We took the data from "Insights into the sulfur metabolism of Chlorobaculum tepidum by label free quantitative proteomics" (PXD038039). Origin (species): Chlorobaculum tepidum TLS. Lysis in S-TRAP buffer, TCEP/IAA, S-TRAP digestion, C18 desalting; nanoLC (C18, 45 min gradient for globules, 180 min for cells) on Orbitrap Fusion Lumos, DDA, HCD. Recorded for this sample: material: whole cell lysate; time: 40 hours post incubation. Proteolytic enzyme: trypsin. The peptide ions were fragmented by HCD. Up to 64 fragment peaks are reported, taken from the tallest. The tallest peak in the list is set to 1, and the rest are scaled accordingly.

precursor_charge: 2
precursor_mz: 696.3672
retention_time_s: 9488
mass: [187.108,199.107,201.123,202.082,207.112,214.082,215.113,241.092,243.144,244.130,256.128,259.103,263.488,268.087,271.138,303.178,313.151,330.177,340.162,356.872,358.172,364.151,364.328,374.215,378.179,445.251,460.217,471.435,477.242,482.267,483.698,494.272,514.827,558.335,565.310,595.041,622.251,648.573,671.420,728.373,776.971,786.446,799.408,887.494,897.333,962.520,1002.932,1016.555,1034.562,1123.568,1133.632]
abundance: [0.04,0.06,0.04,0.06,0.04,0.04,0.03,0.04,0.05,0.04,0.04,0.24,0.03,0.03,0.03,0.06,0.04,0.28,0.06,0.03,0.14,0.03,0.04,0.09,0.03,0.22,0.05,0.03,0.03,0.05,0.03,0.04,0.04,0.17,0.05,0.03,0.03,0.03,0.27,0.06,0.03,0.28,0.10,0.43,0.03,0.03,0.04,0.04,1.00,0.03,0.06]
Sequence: SGGGVFTDILAAAGR
How sure: secure, 99%
Share of listed intensity explained: 73%
Cleavages seen: 10 of 14
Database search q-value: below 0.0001
Source protein: Bacteriochlorophyll c-binding protein (csmA, P0A314)
Taxon: Chlorobaculum tepidum
Precursor neutral mass: 1390.720 Da
Peak labels:
303.178	y3
374.215	y4
445.251	y5
558.335	y6
671.420	y7
786.446	y8
887.494	y9
1034.562	y10
1133.632	y11
202.082	b3
259.103	b4
358.172	b5
215.113	y2-NH3
1016.555	y10-H2O
241.092	b4-H2O
340.162	b5-H2O
330.177	a5
271.138	int(GGGV)
364.151	int(FTD)